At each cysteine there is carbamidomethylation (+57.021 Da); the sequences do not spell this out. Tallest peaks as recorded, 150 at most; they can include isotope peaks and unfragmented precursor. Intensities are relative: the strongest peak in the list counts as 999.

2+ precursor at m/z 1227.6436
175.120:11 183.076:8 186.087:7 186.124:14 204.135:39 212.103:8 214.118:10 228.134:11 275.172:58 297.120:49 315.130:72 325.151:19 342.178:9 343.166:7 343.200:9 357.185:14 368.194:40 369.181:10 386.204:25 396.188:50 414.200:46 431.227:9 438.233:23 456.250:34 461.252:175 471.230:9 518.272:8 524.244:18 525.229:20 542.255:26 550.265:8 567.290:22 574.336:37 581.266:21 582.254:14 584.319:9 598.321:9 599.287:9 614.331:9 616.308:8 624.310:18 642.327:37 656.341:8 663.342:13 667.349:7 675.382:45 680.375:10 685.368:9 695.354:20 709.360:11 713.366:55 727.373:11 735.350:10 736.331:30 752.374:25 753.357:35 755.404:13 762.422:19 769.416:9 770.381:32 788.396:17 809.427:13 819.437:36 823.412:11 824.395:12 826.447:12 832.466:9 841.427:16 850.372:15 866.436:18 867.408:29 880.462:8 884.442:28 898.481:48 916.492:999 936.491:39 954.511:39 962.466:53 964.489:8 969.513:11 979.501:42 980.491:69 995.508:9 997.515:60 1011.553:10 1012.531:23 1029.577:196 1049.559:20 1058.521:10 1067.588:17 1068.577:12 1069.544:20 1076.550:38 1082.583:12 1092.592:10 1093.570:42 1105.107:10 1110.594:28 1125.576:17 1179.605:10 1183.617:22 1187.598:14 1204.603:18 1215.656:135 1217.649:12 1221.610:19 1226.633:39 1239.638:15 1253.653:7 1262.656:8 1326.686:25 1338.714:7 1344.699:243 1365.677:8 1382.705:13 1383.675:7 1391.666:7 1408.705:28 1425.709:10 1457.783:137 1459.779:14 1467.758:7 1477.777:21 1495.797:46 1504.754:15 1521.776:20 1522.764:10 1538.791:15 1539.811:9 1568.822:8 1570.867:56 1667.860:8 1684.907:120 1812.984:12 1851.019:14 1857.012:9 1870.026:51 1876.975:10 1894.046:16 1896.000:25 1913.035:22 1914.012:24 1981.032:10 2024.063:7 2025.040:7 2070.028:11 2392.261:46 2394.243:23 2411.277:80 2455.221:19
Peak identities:
204.14  y2
275.17  y3
461.25  y4
574.34  y5
675.38  y6
762.42  y7
819.44  y8
916.49  y9
1029.58  y10
1215.66  y11
1344.70  y12
1457.78  y13
1570.87  y14
1684.91  y15
1913.04  y17
315.13  b3
414.20  b4
542.26  b5
770.38  b7
997.52  b9
1110.59  b10
1239.64  b11
1425.71  b12
713.37  b12^2+
1538.79  b13
186.12  y2-H2O
898.48  y9-H2O
1326.69  y12-H2O
1896.00  y17-NH3
2024.06  y18-NH3
183.08  b2-H2O
297.12  b3-H2O
396.19  b4-H2O
524.24  b5-H2O
525.23  b5-NH3
581.27  b6-H2O
582.25  b6-NH3
752.37  b7-H2O
753.36  b7-NH3
979.50  b9-H2O
980.49  b9-NH3
1092.59  b10-H2O
1093.57  b10-NH3
1521.78  b13-NH3
809.43  b14-H2O^2+
386.20  a4
969.51  a9
186.09  int. AN
214.12  int. NV
228.13  int. VQ
342.18  int. NVQ
456.25  int. PGSTI
471.23  int. QGK(carb)N
642.33  int. PGSTIW
Assignment: EANVQGK(carb)NLIEWLPGSTIWAGK
Confidence: good
Not ruled out: -
Modifications: carbamylation on K7
Elemental formula: C111H172N30O33
Precursor error: +1.0 ppm
Matched intensity: 68%
Bonds covered: 17 of 21
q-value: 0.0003
Precursor neutral mass: 2453.273 Da
Order not fixed by the main ion series: E1-N3, G6-K7, G21-K22

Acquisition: This sample is of Enterobacter cloacae origin. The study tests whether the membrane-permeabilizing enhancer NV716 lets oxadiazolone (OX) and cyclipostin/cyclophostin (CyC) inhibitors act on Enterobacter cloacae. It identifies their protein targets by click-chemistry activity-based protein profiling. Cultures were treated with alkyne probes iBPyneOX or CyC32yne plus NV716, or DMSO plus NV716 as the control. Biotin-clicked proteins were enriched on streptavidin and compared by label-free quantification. Sample details: strain: ATCC 23355; material: cell lysate; extract: streptavidin enrichment of click-labelled proteins. Peptides were generated by digestion with trypsin. Run on Q Exactive Plus. The software merged each recognised isotope cluster into one peak at charge 1.